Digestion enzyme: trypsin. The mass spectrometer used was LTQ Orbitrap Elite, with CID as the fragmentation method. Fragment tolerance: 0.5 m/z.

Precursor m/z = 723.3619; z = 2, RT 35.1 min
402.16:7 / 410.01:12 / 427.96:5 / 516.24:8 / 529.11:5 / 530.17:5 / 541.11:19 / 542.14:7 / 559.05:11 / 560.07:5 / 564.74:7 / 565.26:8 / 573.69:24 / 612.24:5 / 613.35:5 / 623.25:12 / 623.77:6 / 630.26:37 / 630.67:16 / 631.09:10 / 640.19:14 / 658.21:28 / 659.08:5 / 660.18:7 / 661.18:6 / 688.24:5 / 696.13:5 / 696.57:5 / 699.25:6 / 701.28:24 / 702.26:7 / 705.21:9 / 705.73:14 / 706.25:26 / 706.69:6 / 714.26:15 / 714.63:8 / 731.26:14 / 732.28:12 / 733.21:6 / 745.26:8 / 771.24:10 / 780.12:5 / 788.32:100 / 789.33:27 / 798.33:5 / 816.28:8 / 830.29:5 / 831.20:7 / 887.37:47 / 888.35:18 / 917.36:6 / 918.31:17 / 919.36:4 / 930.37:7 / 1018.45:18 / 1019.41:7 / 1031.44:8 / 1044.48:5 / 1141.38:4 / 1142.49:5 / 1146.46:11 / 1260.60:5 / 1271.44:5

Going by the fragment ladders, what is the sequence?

With a charge of 2+, the precursor at m/z 723.3619 amounts to 1444.709 Da as a neutral molecule.

The y series is read from the C-terminus and starts from water plus a proton (19.018):
y(n) 402.16: +383.14 = a gap, not read here
y(n) 516.24: +114.08 = N
y(n) 630.26: +114.02 = N
y(n) 701.28: +71.02 = A
y(n) 788.32: +87.04 = S
y(n) 887.37: +99.05 = V
y(n) 1018.45: +131.08 = M
y(n) 1146.46: +128.01 = K/Q
The gap from the last y ion to the whole peptide (MH+) is 299.26, which corresponds to a gap that could be L/I + W

b ladder (N-terminus first), start = proton (1.007):
b(n) 559.05: +558.04 = a gap, not read here
b(n) 658.21: +99.16 = V
b(n) 745.26: +87.05 = S
b(n) 816.28: +71.02 = A
b(n) 930.37: +114.09 = N
b(n) 1044.48: +114.11 = N
b(n) 1271.44: +226.96 = a gap that could be A + R, or K/Q + V, or L/I + N
Interval from the last b ion to the full peptide (MH+ less H2O): 156.27 = R

So far the sequence reads [gap 299.26](K/Q)MVSANN[gap 226.96]R, with masses in place of the unread parts.

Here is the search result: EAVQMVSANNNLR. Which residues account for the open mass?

Gap 299.26 -> EAV (299.148)
Gap 226.96 -> NL (227.127)
Total: 1444.709 Da calculated, 1444.709 Da from the precursor.

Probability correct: 99%
Annotation:
ion	m/z
y3	402.16
b4-H2O	410.01
y4	516.24
b5-H2O	541.11
b5	559.05
b5 isotope	560.07
y10++	573.69
y5-H2O	612.24
y11++	623.25
y5	630.26
b6-H2O	640.19
b6	658.21
b6 isotope	659.08
y6	701.28
y6 isotope	702.26
prec-H2O++	714.26
b7	745.26
y7-NH3	771.24
y7	788.32
y7 isotope	789.33
b8-H2O	798.33
b8	816.28
y8	887.37
y8 isotope	888.35
b9	930.37
y9	1018.45
y9 isotope	1019.41
b10	1044.48
b11-NH3	1141.38
y10	1146.46
b12	1271.44